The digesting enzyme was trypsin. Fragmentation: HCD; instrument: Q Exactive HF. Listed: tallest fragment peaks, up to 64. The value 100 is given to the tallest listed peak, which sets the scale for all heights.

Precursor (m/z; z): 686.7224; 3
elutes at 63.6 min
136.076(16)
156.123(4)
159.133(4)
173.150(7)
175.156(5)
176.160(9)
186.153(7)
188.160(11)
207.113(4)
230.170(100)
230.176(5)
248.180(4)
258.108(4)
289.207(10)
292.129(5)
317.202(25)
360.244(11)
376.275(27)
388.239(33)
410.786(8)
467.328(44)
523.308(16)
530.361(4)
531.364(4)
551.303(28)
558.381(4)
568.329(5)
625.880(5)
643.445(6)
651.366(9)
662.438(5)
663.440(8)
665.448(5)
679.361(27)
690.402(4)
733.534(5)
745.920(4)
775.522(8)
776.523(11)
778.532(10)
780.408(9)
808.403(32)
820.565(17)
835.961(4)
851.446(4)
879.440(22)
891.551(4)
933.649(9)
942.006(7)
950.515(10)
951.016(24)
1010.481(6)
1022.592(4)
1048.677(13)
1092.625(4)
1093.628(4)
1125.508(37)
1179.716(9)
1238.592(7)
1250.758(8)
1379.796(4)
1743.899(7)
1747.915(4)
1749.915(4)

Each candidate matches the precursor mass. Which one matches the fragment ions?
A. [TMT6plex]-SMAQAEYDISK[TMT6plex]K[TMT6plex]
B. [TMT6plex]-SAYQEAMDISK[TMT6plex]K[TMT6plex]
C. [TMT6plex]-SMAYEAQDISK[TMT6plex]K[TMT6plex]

Candidate B. The b and y ions that match come to 11 for A, 22 for B and 11 for C.

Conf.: secure, 99%
Matched peaks:
- 376.275: y1
- 733.534: y2
- 820.565: y3
- 410.786: y3^2+
- 933.649: y4
- 467.328: y4^2+
- 1048.677: y5
- 1179.716: y6
- 1250.758: y7
- 625.880: y7^2+
- 1379.796: y8
- 690.402: y8^2+
- 835.961: y10^2+
- 317.202: b1
- 388.239: b2
- 551.303: b3
- 679.361: b4
- 808.403: b5
- 879.440: b6
- 1010.481: b7
- 1125.508: b8
- 1238.592: b9
- 745.920: y9-NH3^2+
- 289.207: a1
- 360.244: a2
- 523.308: a3
- 651.366: a4
- 780.408: a5
- 851.446: a6
- 258.108: internal-QE
- 292.129: internal-YQ
- 558.381: internal-ISK[TMT6plex]
- 136.076: Imm-Y
- 230.170: whole tag